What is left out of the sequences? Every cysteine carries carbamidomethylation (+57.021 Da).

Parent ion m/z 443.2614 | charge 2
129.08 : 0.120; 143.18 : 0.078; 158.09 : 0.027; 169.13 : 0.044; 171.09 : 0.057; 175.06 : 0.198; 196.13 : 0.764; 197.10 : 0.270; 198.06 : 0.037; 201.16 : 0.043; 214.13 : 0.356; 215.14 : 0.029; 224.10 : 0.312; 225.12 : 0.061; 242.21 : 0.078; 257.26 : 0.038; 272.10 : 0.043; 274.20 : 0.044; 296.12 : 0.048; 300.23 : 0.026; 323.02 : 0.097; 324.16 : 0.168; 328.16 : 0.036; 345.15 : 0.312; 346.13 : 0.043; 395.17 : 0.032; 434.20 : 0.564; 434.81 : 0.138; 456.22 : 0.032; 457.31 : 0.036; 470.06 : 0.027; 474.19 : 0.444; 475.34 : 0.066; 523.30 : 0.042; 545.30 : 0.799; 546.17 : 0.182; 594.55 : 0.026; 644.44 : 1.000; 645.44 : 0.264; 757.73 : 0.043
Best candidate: QIVAEAVR
How sure: firm
Other candidates: none close
Elemental formula: C38H68N12O12
Theoretical neutral mass: 884.5080 Da
Matched intensity: 73%
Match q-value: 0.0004
Protein: Protein-export protein SecB (secB, A0A1S1P824)
Residues: 123-130
Organism: Methylorubrum extorquens
Order taken from the database: Q1-I2
Matched peaks: 158.09: y1-NH3 | 175.06: y1 | 214.13: a2 | 224.10: b2-H2O | 242.21: b2 | 257.26: y2-NH3 | 274.20: y2 | 323.02: y6(2+) or b3-H2O | 324.16: b3-NH3 | 328.16: y3-NH3 | 345.15: y3 | 395.17: b4-NH3 | 434.20: precursor-H2O(2+) | 456.22: y4-H2O | 457.31: y4-NH3 | 474.19: y4 | 475.34: y4 iso1 | 523.30: b5-H2O | 545.30: y5 | 546.17: y5 iso1 | 644.44: y6 | 645.44: y6 iso1

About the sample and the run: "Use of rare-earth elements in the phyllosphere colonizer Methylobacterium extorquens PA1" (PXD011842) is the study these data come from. The sample derives from Methylorubrum extorquens PA1. Sample details: strain: PA1; material: bacterial cells. Cleaved with trypsin. For these measurements the instrument was Orbitrap Fusion and fragmentation was done by HCD. Fragment tolerance: 0.5 m/z.